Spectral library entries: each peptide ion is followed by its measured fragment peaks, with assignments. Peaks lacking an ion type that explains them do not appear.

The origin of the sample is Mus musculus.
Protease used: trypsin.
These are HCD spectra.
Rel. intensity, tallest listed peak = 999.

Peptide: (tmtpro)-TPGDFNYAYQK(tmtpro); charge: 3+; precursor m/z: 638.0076
120.081 = 363 immonium F
136.076 = 999 immonium Y
207.113 = 70 int. YA-CO
235.108 = 48 int. YA
250.119 = 34 int. NY-CO
262.119 = 111 int. FN
270.109 = 50 int. PGD
278.114 = 29 int. NY
281.680 = 46 y_2-NH3++
290.194 = 21 y_2++
292.129 = 40 int. YQ
305.214 = 55 tag ion
349.150 = 20 int. NYA
371.725 = 28 y_3++
406.263 = 393 b_1
417.178 = 23 int. PGDF
451.321 = 464 y_1
531.220 = 98 int. PGDFN
560.337 = 46 b_3
561.371 = 46 y_2-H2O
562.353 = 181 y_2-NH3
579.380 = 338 y_2
675.364 = 548 b_4
694.284 = 23 int. PGDFNY
725.415 = 20 y_3-NH3
742.443 = 501 y_3
794.438 = 19 a_5
796.456 = 18 y_4-NH3
813.480 = 203 y_4
822.433 = 240 b_5
908.482 = 30 a_6
918.465 = 19 b_6-H2O
936.476 = 680 b_6
976.544 = 29 y_5
1071.542 = 19 a_7
1099.540 = 82 b_7
1153.550 = 35 b_8-NH3
1170.577 = 125 b_8
P(correct): 0.99

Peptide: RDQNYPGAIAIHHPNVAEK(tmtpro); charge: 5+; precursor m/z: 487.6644
136.076 = 999 immonium Y
155.082 = 92 int. PG
212.104 = 59 int. PN
226.120 = 141 int. PGA
272.137 = 67 b_2
275.126 = 39 int. HH
281.681 = 37 y_2-H2O++
305.216 = 24 tag ion
311.173 = 27 int. PNV
322.189 = 22 int. AIH
339.155 = 15 b_5++
339.204 = 38 int. PGAI
388.211 = 19 int. IHH
400.196 = 108 b_3
410.242 = 47 int. PGAIA
451.322 = 191 y_1
459.249 = 28 int. AIHH
481.288 = 49 y_6++
497.213 = 29 b_4-NH3
514.238 = 714 b_4
523.327 = 17 int. PGAIAI
549.818 = 31 y_7++
562.285 = 20 b_15+++
562.355 = 36 y_2-H2O
562.619 = 25 b_15+++ isotope
580.365 = 202 y_2
586.674 = 157 y_14+++
618.348 = 41 y_8++
649.308 = 74 a_5
651.403 = 117 y_3
660.278 = 16 b_5-NH3
674.891 = 32 y_9++
677.304 = 93 b_5
710.409 = 105 y_10++
750.472 = 27 y_4
766.952 = 34 y_11++
802.472 = 23 y_12++
830.981 = 63 y_13++
902.416 = 17 b_8
961.569 = 100 y_6
P(correct): 0.99

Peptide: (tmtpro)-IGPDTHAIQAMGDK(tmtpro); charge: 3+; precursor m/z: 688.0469
209.104 = 44 int. HA
211.119 = 32 int. TH-CO
239.114 = 72 int. TH
242.150 = 24 int. IQ
305.215 = 78 tag ion
310.152 = 78 int. THA
313.188 = 43 int. AIQ
390.304 = 40 a_1
418.299 = 168 b_1
423.236 = 26 int. THAI
451.321 = 312 y_1
454.253 = 133 b_6-H2O++
463.258 = 692 b_6++
468.252 = 33 y_6-H2O++
475.321 = 72 b_2
489.772 = 31 b_7-H2O++
498.776 = 999 b_7++
555.319 = 320 b_8++
566.348 = 124 y_2
619.348 = 379 b_9++
623.370 = 533 y_3
637.847 = 20 y_9++
646.359 = 24 b_10-NH3++
654.867 = 306 b_10++
682.044 = 23 p-H2O+++
682.375 = 59 p-NH3+++
720.386 = 41 b_11++
754.411 = 508 y_4
760.453 = 26 a_5
770.439 = 127 b_5-H2O
788.449 = 553 b_5
806.411 = 25 b_13++
806.913 = 31 b_13++ isotope
822.921 = 23 y_13++
823.423 = 34 y_13++ isotope
825.448 = 536 y_5
897.514 = 30 a_6
925.508 = 94 b_6
935.495 = 64 y_6-H2O
936.481 = 190 y_6-NH3
953.506 = 442 y_6
996.545 = 66 b_7
1066.591 = 235 y_7
1109.629 = 38 b_8
1137.628 = 104 y_8
P(correct): 0.99

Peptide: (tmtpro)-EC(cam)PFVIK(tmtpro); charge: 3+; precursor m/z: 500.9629
120.081 = 22 immonium F
217.134 = 247 int. PF-CO
245.129 = 30 int. PF
282.706 = 28 y_2++
305.215 = 32 tag ion
434.258 = 161 b_1
451.320 = 536 y_1
564.404 = 818 y_2
566.294 = 49 a_2
594.287 = 999 b_2
663.473 = 236 y_3
691.342 = 17 b_3
810.415 = 103 a_4
810.542 = 22 y_4
838.410 = 450 b_4
909.484 = 34 a_5
937.479 = 121 b_5
P(correct): 0.99

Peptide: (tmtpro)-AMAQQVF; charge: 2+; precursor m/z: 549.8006
120.081 = 112 immonium F
166.086 = 162 y_1
200.103 = 227 int. AQ
200.139 = 58 int. QV-CO
228.134 = 27 int. QV
257.125 = 85 int. QQ
265.155 = 139 y_2
305.215 = 20 tag ion
328.162 = 22 int. AQQ
331.144 = 26 int. MAQ
348.257 = 20 a_1
375.203 = 35 y_3-H2O
376.252 = 266 b_1
479.298 = 29 a_2
507.292 = 999 b_2
578.329 = 941 b_3
678.394 = 69 a_4
706.387 = 854 b_4
806.452 = 84 a_5
817.420 = 49 b_5-NH3
834.446 = 670 b_5
916.490 = 12 b_6-NH3
933.515 = 20 b_6
P(correct): 0.99